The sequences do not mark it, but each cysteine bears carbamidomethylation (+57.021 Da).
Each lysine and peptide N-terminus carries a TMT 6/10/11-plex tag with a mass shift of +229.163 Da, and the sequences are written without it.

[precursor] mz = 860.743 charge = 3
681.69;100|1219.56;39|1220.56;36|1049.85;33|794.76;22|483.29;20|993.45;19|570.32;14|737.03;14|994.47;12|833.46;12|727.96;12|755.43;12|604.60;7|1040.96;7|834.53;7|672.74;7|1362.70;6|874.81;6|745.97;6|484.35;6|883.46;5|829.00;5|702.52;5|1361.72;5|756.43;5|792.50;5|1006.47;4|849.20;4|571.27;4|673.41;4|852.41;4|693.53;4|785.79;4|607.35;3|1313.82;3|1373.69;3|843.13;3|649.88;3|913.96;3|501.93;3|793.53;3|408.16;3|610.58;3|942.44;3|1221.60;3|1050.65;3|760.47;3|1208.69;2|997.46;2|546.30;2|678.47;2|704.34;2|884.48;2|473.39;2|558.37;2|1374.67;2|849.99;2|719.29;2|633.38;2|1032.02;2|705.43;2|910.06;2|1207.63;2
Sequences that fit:
- AGGMSAECPEPGPGGLQGQSPGPGR, confident
Explained intensity: 73% | Bonds covered: 12 of 24 | Source protein: Protein spinster homolog 3 (SPNS3, Q6ZMD2) | Residues: 2-26 | Neutral mass: 2579.207 Da | Order taken from the database: A1-M4, P11-G12, P13-L16, G18-Q19, P21-R25
Assigned peaks: y5+ 483.29, y6+ 570.32, y8+ 755.43, y9+ 883.46, y13+ 1207.63, y15+ 1361.72, y15++ 681.69, y16++ 745.97, y17++ 794.76, b4+ 546.30, b5+ 633.38, b6+ 704.34, b7+ 833.46, b8+ 993.45, b10+ 1219.56, b12+ 1373.69, b20++ 1049.85, y16-H2O++ 737.03, y5+ 13C 484.35, y6+ 13C 571.27, y8+ 13C 756.43, b7+ 13C 834.53, y9+ 13C 884.48, b8+ 13C 994.47, b10+ 13C 1220.56, b12+ 13C 1374.67

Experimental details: The biological source of the sample is Homo sapiens. Protease: trypsin. Mass spectrometer: Orbitrap Fusion Lumos. Fragmentation method: CID. Fragment tolerance: 0.5 m/z.